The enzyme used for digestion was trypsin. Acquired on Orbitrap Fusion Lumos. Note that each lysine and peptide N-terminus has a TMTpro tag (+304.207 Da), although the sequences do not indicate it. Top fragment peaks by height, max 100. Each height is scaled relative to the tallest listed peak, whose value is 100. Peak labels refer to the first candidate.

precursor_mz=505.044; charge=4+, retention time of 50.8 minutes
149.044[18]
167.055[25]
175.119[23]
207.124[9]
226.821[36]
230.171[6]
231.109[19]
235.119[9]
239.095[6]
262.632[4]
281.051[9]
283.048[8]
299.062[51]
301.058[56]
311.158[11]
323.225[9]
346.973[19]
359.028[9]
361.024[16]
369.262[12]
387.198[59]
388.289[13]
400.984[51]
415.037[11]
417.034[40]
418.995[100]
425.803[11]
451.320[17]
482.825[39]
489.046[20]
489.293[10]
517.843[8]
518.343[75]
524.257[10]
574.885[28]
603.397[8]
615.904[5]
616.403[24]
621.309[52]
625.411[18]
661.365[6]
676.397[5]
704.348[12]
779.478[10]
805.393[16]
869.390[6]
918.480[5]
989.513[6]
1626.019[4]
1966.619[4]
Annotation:
y1+: 175.119
y3+: 387.198
y4+: 524.257
y4++: 262.632
y5+: 621.309
y5++: 311.158
y7+: 869.390
b1++: 369.262
b2++: 425.803
b3++: 482.825
b4++: 518.343
b5++: 574.885
b6++: 625.411
y6-CH4SO+: 704.348
y7-CH4SO+: 805.393
y8-CH4SO+: 918.480
y9-CH4SO+: 989.513
b6-H2O++: 616.403
parent-CH4SO++++: 489.046
parent-CH4SO++++ isotope: 489.293
Best match: KLNALTM(+15.99)PHPDR (confidence 99%)
Modified residues: oxidation on M7 | Calculated monoisotopic mass: 2016.1436 Da | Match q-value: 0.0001 | Order not fixed by the main ion series: P10-D11